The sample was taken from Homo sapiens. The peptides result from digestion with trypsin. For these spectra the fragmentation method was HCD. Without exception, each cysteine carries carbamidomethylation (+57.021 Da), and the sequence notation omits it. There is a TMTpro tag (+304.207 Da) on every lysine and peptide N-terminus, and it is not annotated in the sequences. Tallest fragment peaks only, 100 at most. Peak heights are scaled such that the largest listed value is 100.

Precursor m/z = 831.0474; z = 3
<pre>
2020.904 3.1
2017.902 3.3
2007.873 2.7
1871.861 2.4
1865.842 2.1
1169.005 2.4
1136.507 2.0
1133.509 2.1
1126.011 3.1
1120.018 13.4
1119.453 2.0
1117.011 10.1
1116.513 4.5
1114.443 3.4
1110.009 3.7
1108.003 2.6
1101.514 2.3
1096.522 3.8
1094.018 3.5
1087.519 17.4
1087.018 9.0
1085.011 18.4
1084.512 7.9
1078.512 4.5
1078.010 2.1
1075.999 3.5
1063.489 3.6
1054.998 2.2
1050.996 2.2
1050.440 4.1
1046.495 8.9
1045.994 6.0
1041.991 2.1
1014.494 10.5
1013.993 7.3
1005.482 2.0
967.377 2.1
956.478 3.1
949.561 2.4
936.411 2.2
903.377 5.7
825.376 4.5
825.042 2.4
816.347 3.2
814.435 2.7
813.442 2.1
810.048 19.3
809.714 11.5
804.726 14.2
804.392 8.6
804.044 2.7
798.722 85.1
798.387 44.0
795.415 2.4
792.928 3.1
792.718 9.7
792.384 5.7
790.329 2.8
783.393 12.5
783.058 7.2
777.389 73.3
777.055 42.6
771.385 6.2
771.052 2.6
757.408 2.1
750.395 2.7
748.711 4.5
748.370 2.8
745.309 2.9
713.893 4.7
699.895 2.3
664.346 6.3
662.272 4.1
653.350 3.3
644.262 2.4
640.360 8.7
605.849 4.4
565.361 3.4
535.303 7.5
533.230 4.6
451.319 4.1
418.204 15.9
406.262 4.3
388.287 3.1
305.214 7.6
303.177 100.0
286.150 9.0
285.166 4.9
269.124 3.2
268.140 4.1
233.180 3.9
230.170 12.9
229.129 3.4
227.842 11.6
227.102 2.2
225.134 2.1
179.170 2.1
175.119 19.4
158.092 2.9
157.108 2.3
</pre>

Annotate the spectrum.
y1-18 at 157.11; y1-17 at 158.09; y1 at 175.12; y2-18 at 285.17; y2-17 at 286.15; y2 at 303.18; tag ion at 305.21; b1 at 406.26; y3 at 418.20; y4 at 533.23; b2 at 535.30; b5(2+) at 605.85; b6-98(2+) at 640.36; y5-18 at 644.26; y5 at 662.27; b3 at 664.35; b7-98(2+) at 713.89; y6-64 at 745.31; b8-98(2+) at 757.41; b9-98(2+) at 792.93; parent-98(3+) at 798.39; parent-98(3+) 13C at 798.72; parent-64(3+) at 809.71; parent-64(3+) 13C at 810.05; y7-64 at 816.35; parent-18(3+) at 825.04; parent-17(3+) at 825.38; y8-64 at 903.38; y8 at 967.38; b13-98(2+) at 1045.99; b13-98(2+) 13C at 1046.50; y9-64 at 1050.44; y9 at 1114.44

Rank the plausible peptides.
TEENKS(+79.97)FSAM(+15.99)EDDQR 0.99

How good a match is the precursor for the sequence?
With a calculated m/z of 831.0483, the error comes to -1.1 ppm.

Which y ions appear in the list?
y1, y2, y3, y4, y5, y8 and y9.